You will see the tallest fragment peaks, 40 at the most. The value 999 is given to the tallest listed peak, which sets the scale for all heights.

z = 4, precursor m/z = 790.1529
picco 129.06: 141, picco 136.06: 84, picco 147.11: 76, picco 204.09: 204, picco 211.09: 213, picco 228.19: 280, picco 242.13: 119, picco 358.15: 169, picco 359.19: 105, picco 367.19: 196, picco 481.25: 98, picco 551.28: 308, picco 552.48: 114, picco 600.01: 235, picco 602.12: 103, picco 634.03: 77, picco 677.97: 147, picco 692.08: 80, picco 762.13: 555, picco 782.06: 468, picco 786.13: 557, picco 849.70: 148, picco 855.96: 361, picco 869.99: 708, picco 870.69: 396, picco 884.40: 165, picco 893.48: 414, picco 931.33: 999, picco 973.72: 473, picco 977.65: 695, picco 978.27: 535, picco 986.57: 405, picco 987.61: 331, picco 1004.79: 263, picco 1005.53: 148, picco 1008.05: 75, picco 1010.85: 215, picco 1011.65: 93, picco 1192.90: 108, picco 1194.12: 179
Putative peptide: ARPPEPRPPSTPAPPVRDSCSSPPSLNYGK (probable)
Elemental formula: C137H217N41O43S
Calculated mass: 3156.5775 Da
Error: +1.6 ppm
Cleavages seen: 9 of 29
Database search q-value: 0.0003
Protein match: Protein Shroom2 (Shroom2, A2ALU4)
Order not fixed by the main ion series: A1-R2, P3-E5, P6-S10, P12-S22, P23-L26
Identified fragments:
- 147.11: y(1)
- 204.09: y(2)
- 367.19: y(3)
- 481.25: y(4)
- 986.57: y(19)(2+)
- 692.08: y(20)(3+)
- 869.99: y(25)(3+)
- 228.19: b(2)
- 551.28: b(5)
- 762.13: b(22)(3+)
- 931.33: b(27)(3+)
- 1004.79: b(29)(3+)
- 129.06: y(1)-H2O
- 211.09: b(2)-NH3
- 884.40: b(8)-NH3
- 602.12: y(17)(3+) or b(17)(3+)
- 677.97: b(13)(2+) or y(13)(2+)
- 977.65: y(28)(3+) or y(19)-H2O(2+)
- 136.06: imm(Y)

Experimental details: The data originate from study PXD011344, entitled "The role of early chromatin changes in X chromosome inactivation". The material is from Mus musculus. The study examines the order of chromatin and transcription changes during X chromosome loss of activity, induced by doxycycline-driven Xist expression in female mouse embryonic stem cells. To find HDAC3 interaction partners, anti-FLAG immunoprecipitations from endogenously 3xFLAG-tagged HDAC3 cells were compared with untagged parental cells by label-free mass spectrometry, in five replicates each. The sample: strain: TX1072 female embryonic stem cell line or derived clone; material: embryonic stem cell nuclear extract; extract: anti-FLAG immunoprecipitation, on-bead digest. Digestion of the proteins employed trypsin. Mass spectrometer Orbitrap Fusion, fragmentation HCD. Fragments were measured at unit resolution, so match them within 0.5 m/z.